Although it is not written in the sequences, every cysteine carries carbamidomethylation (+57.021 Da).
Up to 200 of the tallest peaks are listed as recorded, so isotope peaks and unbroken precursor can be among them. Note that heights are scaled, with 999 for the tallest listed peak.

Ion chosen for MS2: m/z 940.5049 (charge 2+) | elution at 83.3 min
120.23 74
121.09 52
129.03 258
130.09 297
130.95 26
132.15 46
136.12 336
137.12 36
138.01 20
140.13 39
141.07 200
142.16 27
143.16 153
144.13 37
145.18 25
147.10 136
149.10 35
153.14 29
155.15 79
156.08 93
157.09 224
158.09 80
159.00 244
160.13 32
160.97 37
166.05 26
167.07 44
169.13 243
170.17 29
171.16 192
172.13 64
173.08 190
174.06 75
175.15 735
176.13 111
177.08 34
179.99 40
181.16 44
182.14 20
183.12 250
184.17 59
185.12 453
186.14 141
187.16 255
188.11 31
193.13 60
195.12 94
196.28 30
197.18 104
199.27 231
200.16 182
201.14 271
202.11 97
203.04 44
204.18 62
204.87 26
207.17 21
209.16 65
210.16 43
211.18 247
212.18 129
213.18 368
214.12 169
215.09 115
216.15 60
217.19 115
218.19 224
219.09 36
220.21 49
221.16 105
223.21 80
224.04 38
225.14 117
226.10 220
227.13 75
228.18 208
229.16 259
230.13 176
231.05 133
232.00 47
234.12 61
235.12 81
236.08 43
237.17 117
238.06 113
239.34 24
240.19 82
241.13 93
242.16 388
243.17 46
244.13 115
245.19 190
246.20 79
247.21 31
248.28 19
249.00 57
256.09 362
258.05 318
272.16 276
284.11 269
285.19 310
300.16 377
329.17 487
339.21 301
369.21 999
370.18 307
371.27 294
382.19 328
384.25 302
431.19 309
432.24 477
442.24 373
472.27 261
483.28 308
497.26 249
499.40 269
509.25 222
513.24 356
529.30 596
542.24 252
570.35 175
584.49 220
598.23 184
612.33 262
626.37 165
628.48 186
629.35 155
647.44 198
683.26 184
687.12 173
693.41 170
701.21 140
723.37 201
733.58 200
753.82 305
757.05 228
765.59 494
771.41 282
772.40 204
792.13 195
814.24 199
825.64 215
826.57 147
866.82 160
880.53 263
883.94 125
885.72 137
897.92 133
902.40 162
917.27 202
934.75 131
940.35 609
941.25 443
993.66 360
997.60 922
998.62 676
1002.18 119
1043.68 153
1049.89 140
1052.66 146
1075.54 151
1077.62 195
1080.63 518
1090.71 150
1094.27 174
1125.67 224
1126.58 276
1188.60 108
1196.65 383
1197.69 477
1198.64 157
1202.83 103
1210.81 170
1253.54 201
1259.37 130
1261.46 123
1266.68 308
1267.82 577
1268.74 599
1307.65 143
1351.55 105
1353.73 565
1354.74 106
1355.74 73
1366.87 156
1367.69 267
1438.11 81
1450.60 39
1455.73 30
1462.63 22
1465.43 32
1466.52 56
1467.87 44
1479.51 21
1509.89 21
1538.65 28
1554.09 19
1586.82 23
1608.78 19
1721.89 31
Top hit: VGVASLSWSLDHVGPLSR (near certain)
Molecular formula: C84H134N24O25
Calculated mass: 1878.9952 Da
Explained intensity: 18%
Backbone bonds with an ion: 12 of 17
From protein: Amidase (amiD, I7FF89)
Position in protein: 196-213
Taxon: Mycolicibacterium smegmatis
Peak assignments:
| m/z | ion |
|---|---|
| 140.13 | b2-NH3 |
| 157.09 | b2 |
| 159.00 | imm(W) |
| 175.15 | y1 |
| 228.18 | a3 |
| 244.13 | y2-H2O |
| 245.19 | y2-NH3 |
| 256.09 | b3 |
| 472.27 | y4 |
| 497.26 | y9 2+ |
| 499.40 | a6 |
| 509.25 | b6-H2O |
| 529.30 | y5 |
| 628.48 | y6 |
| 765.59 | y7 |
| 880.53 | y8 |
| 993.66 | y9 |
| 1080.63 | y10 |
| 1266.68 | y11 |
| 1353.73 | y12 |
| 1354.74 | y12 isotope |

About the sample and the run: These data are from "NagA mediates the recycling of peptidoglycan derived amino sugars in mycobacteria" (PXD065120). The material is from Mycolicibacterium smegmatis. Sample details: material: whole cells; medium: Middlebrook 7H9; time: mid-exponential phase (OD600 0.8); genotype: wild type. The proteins were cleaved with trypsin. Spectrometer: Orbitrap Fusion. Low-resolution MS/MS; allow 0.5 m/z on fragment masses.